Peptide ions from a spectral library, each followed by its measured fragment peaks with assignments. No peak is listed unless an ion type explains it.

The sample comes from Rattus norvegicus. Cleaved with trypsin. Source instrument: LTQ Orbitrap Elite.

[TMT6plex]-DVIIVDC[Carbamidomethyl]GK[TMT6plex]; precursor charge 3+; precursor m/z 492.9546
133.044 9 C(cam) immonium
230.170 35 tag ion
297.168 4 y3^2
317.200 8 a1
345.197 22 b1
376.276 68 y1
416.271 7 a2
433.297 53 y2
444.265 50 b2
529.356 6 a3
557.349 100 b3
593.329 25 y3
642.438 5 a4
670.434 47 b4
690.346 5 y4-H2O
708.356 32 y4
769.503 5 b5
807.425 6 y5
884.534 8 b6
Estimated confidence: very high

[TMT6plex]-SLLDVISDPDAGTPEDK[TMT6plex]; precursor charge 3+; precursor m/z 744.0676
213.087 49 internal DP
227.103 9 internal PE
230.170 68 tag ion
284.125 19 internal PDA
328.115 13 internal DPD
341.146 14 internal PDAG
359.201 34 y4^2
376.275 64 y1
429.231 18 y6-H2O^2
430.288 14 b2
491.302 23 y2
531.260 18 y8^2
543.370 13 b3
620.344 25 y3
658.398 100 b4
717.398 88 y4
757.468 76 b5
870.547 25 b6
875.470 18 y6
1054.596 13 b8-H2O
1072.612 60 b8
Estimated confidence: very high

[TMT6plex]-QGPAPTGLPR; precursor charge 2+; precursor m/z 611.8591
158.092 8 y1-NH3
175.119 17 y1
230.170 100 tag ion
255.145 29 y2-NH3
272.172 12 y2
330.234 17 a1
358.229 35 b1
368.229 6 y3-NH3
385.257 6 y3
415.252 13 b2
583.341 23 b4
808.477 11 y8
838.461 24 b7
865.492 31 y9
Estimated confidence: very high

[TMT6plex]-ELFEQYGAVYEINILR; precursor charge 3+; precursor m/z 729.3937
101.071 10 Q immonium
102.055 19 E immonium
120.080 22 F immonium
136.076 100 Y immonium
175.119 32 y1
228.134 11 internal IN
230.170 17 tag ion
293.113 15 internal YE
359.213 20 b1
472.300 33 b2
619.365 42 b3
628.420 32 y5
748.418 23 b4
757.464 16 y6
876.479 27 b5
920.521 48 y7
1019.604 21 y8
1147.672 22 y10
Estimated confidence: very high

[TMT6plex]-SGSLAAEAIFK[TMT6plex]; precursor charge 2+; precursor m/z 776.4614
120.081 9 F immonium
230.170 100 tag ion
289.208 7 a1
317.203 16 b1
376.276 47 y1
433.262 9 a3
461.254 21 b3
523.345 36 y2
546.347 16 a4
574.340 24 b4
636.437 12 y3
645.377 25 b5
707.464 22 y4
716.413 24 b6
845.457 28 b7
916.492 41 b8
1029.578 24 b9
Estimated confidence: very high